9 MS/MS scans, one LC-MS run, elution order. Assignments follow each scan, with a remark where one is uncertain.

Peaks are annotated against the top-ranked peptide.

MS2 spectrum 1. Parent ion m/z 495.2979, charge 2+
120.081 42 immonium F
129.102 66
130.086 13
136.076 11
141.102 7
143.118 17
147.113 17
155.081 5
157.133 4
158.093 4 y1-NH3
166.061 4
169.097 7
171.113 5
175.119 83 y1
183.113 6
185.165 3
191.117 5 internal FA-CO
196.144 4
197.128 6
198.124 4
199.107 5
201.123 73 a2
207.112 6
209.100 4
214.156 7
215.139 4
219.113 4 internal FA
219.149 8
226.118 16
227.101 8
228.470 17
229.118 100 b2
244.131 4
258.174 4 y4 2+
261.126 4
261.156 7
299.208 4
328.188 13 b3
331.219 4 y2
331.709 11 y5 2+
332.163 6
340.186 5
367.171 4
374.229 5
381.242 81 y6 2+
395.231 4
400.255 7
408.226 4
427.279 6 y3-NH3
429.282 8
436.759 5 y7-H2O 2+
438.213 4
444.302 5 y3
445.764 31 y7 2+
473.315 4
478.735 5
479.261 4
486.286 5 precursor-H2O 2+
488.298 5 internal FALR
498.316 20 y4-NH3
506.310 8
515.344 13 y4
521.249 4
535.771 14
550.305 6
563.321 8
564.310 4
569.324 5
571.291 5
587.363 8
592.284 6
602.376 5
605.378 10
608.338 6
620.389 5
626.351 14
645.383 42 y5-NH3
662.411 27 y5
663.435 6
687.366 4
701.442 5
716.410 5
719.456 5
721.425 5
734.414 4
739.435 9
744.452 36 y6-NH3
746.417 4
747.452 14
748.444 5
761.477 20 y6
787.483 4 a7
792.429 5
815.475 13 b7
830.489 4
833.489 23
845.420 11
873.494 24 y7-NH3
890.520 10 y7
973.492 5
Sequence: VEVFALRR (0.99)

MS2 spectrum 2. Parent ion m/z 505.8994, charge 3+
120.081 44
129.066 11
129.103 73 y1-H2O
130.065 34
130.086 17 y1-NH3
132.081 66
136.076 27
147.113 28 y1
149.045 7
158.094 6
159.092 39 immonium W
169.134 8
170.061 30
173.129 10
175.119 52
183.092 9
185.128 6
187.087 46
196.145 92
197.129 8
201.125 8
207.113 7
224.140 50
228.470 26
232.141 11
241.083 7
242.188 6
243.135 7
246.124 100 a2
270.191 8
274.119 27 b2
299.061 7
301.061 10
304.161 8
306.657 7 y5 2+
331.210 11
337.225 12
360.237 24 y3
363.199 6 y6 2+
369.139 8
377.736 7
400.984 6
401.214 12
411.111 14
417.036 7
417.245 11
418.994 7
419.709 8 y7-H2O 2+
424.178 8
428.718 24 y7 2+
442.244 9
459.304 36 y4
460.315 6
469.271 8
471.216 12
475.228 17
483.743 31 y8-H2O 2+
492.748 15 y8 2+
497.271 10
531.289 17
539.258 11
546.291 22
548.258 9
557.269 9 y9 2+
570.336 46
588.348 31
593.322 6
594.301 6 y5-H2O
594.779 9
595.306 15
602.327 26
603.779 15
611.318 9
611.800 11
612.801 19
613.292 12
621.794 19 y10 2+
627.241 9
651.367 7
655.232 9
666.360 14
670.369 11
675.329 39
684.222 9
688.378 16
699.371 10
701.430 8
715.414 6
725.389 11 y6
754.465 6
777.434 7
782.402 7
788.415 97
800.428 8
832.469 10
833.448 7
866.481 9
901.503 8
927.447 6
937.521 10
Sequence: SWEEQMIEVGRK and an aluminium ion in place of three protons (+23.958 Da), position not fixed by the fragments (0.90)

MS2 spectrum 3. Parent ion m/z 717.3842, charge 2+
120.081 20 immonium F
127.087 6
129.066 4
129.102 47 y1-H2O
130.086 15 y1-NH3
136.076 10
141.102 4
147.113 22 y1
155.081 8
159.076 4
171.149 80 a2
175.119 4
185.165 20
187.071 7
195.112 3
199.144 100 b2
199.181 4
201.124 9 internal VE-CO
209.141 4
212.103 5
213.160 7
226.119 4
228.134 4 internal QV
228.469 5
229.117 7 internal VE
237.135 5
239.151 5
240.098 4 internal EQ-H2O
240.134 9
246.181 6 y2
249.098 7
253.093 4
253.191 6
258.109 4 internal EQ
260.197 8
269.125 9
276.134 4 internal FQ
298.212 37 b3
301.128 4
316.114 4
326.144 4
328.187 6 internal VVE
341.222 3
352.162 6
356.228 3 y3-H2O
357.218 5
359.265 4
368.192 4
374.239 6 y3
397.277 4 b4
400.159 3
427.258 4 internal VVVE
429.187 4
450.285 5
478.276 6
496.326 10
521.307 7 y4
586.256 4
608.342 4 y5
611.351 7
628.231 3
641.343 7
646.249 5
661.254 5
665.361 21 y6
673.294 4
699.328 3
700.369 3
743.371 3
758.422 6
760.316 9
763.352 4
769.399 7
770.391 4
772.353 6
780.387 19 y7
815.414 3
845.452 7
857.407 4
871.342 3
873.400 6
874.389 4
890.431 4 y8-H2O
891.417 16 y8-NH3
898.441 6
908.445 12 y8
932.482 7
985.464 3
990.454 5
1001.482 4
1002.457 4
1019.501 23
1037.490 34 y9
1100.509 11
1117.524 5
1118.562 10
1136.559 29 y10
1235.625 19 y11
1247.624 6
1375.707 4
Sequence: VVVVEQN(deam)GSFQVK (0.99)

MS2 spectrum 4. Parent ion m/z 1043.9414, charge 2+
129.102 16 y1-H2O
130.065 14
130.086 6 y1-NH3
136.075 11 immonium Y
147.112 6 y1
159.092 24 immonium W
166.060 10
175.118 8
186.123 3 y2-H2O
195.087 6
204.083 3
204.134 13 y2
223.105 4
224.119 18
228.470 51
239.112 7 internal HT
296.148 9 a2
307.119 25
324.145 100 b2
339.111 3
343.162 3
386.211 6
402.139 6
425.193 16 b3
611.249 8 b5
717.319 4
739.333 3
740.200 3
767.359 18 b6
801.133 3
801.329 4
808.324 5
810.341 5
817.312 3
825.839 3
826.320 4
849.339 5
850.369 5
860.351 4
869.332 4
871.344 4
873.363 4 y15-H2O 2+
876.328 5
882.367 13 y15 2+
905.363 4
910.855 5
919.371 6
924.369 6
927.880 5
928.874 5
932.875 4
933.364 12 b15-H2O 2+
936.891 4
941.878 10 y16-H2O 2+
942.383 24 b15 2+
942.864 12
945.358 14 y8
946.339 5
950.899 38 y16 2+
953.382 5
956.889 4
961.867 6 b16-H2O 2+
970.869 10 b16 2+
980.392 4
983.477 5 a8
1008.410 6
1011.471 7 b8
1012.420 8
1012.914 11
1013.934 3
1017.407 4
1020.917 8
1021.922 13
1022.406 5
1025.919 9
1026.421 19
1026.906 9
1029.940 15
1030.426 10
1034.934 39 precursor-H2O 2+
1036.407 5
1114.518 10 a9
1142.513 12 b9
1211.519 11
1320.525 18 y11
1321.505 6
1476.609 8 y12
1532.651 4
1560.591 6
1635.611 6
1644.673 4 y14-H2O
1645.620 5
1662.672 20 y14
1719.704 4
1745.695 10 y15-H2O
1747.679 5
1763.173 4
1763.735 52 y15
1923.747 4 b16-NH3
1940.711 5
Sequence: WHTGERPFMCT(-h2o)W(ox)SYCGK (0.70) / WHTGERPFM(ox)CT(-h2o)WSYCGK (0.10) / WHTGERPFM(ox)CTWS(-h2o)YCGK (0.05)
These differ only in where the modification sits.

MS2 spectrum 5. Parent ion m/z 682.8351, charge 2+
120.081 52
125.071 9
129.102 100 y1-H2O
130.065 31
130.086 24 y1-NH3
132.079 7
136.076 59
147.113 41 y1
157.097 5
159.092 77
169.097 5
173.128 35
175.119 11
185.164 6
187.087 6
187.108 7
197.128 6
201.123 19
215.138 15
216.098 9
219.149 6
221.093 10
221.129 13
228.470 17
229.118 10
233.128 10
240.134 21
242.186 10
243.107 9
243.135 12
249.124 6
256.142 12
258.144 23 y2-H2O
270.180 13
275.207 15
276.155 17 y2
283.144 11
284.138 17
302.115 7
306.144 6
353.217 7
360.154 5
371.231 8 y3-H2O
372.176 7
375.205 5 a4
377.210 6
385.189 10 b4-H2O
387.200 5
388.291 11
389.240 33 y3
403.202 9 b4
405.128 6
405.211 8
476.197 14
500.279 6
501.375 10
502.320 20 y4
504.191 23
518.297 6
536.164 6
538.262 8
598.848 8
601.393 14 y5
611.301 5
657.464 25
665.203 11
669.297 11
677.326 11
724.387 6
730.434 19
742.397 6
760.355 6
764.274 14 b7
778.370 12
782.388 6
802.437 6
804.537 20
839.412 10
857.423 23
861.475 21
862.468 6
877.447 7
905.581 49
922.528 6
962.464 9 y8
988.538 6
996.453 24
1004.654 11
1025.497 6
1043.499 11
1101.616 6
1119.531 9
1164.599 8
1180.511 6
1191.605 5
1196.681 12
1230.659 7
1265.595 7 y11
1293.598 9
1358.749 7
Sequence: VCSICM(ox)E(-h2o)VILEK (0.35) / VCS(-h2o)ICM(ox)EVILEK (0.35)
These differ only in where the modification sits.

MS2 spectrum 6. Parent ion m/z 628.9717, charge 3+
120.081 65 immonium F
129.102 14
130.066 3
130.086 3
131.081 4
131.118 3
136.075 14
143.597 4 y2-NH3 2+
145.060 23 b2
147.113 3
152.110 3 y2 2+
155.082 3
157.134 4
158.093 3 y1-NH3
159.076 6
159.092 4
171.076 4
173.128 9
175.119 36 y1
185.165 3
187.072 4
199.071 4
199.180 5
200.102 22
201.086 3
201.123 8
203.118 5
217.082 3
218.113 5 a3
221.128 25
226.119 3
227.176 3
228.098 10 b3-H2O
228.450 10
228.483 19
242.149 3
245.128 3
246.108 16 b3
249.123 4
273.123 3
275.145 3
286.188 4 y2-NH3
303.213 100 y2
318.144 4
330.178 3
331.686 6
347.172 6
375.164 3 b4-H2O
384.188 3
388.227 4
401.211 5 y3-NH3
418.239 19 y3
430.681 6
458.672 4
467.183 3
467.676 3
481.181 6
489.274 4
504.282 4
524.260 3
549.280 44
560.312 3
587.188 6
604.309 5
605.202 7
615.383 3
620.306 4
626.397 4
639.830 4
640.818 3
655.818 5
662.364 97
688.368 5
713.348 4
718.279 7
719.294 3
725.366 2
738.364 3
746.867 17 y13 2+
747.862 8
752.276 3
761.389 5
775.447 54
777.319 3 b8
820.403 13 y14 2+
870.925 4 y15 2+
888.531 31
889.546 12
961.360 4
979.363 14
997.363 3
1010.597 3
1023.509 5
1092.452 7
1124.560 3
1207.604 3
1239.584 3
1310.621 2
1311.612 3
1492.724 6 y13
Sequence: SGTFCLAD(-h2o)TCLLLM(ox)DKR (0.50) / SGTFCLADT(-h2o)CLLLM(ox)DKR (0.30)
These differ only in where the modification sits.

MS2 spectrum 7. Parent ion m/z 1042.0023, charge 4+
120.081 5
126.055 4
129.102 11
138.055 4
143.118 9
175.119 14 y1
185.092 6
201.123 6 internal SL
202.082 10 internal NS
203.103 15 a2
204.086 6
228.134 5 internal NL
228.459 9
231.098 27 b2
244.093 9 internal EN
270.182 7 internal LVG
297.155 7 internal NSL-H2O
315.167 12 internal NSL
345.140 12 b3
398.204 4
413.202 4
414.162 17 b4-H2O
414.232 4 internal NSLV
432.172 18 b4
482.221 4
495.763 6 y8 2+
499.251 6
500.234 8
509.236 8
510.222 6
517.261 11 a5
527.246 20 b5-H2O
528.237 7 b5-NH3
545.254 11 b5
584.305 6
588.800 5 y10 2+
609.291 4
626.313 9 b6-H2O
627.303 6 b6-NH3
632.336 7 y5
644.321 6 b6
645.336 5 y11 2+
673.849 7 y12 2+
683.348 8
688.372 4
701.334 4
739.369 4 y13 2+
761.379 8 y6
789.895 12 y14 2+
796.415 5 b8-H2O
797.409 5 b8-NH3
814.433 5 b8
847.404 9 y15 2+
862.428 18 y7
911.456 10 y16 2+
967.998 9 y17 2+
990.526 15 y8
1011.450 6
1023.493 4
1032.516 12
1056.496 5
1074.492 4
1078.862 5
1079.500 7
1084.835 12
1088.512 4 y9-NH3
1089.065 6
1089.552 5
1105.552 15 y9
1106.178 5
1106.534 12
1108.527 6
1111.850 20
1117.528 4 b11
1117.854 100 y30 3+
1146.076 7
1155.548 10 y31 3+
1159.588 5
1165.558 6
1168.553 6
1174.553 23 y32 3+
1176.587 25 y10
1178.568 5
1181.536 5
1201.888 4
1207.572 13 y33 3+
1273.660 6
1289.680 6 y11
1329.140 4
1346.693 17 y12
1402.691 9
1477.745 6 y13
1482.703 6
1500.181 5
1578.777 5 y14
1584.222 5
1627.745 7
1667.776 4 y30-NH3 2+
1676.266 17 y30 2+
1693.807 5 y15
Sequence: TENSLVGLP(ox)SCVDEVTECNLE(-h2o)LKDTMGIADKTENTLER (0.40)

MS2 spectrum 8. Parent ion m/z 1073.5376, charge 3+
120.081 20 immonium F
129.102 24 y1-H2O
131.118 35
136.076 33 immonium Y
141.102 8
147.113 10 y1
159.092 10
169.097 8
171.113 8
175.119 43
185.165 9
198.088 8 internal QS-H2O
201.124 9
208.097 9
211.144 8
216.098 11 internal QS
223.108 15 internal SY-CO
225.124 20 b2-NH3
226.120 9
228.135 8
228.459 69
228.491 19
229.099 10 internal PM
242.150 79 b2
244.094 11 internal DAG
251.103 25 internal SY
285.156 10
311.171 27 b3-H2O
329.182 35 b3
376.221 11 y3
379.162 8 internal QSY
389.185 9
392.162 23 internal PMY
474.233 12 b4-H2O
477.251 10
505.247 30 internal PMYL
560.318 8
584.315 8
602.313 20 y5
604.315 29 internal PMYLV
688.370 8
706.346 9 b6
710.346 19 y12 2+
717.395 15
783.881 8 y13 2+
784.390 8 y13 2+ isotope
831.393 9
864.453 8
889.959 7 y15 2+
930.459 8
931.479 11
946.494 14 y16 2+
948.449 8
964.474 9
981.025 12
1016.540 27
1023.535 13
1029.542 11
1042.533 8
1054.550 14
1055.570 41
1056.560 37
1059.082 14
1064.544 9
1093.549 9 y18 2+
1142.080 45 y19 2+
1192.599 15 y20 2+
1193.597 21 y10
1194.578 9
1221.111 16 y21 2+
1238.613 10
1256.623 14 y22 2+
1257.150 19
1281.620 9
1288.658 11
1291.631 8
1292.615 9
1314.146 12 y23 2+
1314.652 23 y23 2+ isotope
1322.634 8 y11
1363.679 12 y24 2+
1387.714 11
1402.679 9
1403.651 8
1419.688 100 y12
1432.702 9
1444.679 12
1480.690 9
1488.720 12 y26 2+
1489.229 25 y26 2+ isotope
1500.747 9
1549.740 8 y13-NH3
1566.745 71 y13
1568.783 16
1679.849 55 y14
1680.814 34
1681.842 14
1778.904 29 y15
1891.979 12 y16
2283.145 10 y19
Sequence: LQSYVDAGTPMYLVIFPEGTRYNPEQTK at M+1 (0.99)

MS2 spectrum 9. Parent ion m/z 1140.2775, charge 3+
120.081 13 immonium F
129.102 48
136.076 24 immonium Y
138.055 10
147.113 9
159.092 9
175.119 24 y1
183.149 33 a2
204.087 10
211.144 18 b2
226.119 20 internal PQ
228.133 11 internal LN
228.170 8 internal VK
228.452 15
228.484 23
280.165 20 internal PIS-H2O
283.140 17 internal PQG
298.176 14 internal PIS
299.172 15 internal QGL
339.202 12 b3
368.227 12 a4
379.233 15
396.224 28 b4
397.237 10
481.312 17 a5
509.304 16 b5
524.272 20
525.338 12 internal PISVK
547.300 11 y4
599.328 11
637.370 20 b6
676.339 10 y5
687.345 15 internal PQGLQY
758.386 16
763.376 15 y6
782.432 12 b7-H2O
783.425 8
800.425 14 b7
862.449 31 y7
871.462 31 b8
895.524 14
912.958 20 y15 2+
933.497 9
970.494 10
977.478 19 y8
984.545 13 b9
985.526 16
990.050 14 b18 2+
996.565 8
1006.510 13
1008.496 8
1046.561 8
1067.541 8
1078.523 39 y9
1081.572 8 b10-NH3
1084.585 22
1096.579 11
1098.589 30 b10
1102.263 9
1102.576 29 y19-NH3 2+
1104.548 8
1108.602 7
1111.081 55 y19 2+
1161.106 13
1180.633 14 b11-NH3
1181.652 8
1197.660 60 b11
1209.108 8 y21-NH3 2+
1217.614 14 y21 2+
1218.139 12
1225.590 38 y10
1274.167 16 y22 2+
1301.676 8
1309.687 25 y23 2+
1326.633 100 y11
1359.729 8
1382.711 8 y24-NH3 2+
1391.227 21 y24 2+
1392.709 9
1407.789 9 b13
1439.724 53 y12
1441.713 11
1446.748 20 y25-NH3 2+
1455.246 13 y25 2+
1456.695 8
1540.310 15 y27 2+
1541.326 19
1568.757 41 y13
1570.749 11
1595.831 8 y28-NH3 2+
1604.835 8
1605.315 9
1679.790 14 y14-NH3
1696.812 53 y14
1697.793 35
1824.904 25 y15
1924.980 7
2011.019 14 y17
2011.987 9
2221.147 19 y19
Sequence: LPQGLQYALNVPISVKQEITFTDVSEQLMR at M+1 (0.99)

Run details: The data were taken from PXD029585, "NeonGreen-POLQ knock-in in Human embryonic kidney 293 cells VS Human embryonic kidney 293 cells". The sample comes from Homo sapiens. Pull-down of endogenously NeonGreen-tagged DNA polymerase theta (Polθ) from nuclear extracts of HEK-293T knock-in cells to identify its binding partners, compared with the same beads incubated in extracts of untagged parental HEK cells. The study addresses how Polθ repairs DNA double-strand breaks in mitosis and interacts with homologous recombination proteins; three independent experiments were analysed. Protease used: trypsin. Instrument = Orbitrap Exploris 480; fragmentation = HCD.